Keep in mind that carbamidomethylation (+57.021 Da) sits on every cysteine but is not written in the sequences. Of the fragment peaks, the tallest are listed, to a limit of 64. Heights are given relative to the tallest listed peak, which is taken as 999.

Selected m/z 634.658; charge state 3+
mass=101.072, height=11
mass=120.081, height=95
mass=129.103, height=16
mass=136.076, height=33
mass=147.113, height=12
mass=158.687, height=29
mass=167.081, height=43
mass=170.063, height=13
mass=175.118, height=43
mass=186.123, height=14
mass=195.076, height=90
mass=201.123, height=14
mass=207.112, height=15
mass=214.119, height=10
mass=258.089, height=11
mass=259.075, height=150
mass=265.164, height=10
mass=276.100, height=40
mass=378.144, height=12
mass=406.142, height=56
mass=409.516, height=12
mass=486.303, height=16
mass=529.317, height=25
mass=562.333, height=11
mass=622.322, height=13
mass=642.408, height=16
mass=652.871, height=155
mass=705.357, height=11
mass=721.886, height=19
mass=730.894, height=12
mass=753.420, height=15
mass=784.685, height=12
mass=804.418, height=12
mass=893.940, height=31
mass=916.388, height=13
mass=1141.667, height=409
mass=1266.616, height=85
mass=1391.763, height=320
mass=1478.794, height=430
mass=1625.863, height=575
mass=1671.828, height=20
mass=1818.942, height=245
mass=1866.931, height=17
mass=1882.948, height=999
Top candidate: QM(ox)FSSYPTTTVLPTRR picked at isotope +1
Probability correct: 99%
Mods: oxidation on M2; Formula: C83H133N23O26S; Intensity explained: 58%; Cleavages seen: 8 of 15; Organism: Homo sapiens; Observed mass: 1900.952 Da (M+1 peak); Order not shown by the fragments: Q1-M2, P7-V11, P13-R15
Peak identities:
175.118 y1 +R
529.317 y4 +PTR
265.164 y4^2
642.408 y5 +L
1141.667 y10
652.871 y11^2 +Y
1391.763 y12 +S
1478.794 y13 +S
1625.863 y14 +F
276.100 b2 +QM(ox)
562.333 y10-18^2
730.894 y13-18^2
258.089 b2-18
259.075 b2-17
406.142 b3-17
101.072 a1
201.123 int(TV)
120.081 imm. F
136.076 imm. Y

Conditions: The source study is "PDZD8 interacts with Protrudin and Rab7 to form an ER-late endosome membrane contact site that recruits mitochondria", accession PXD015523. Organism of origin: Homo sapiens. The study identifies interaction partners of the ER protein PDZD8 and of Protrudin (ZFYVE27) to characterise an ER–late endosome membrane contact site. Endogenous proteins were immunoprecipitated from crosslinked HCT116 cells with anti-PDZD8 or anti-Protrudin antibodies, or without antibody as control, in three biological replicates each, and analysed by label-free mass spectrometry. Enzyme: trypsin. These spectra were measured on Q Exactive Plus. Where isotope peaks gave a fragment's charge, it was converted to its singly charged m/z.